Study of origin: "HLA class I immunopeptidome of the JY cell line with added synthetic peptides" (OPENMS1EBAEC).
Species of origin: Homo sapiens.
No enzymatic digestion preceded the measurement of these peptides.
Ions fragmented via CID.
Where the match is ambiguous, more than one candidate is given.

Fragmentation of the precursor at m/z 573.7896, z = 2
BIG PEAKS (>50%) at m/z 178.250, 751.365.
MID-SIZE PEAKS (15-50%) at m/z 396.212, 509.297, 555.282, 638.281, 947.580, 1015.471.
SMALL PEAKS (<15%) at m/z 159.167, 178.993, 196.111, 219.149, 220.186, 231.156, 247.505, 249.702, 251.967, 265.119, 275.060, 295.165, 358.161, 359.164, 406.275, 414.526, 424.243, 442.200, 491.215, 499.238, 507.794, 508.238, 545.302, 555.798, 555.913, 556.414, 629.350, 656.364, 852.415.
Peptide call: FVDEFLTYL, 99%
PTMs: none | Formula: C57H79N9O16 | Mass error: +0.1 ppm | Share of listed intensity explained: 47% | Backbone bonds with an ion: 5 of 8 | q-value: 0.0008 | Protein match: 1-phosphatidylinositol 4,5-bisphosphate phosphodiesterase gamma-2 (PLCG2, P16885) | Organism: Homo sapiens | Measured neutral mass: 1145.565 Da
Interpreted peaks:
219.15 a2
265.12 internal-TY
295.17 y2
396.21 y3
491.22 b4
509.30 y4
638.28 b5
656.36 y5
751.37 b6
852.42 b7
1015.47 b8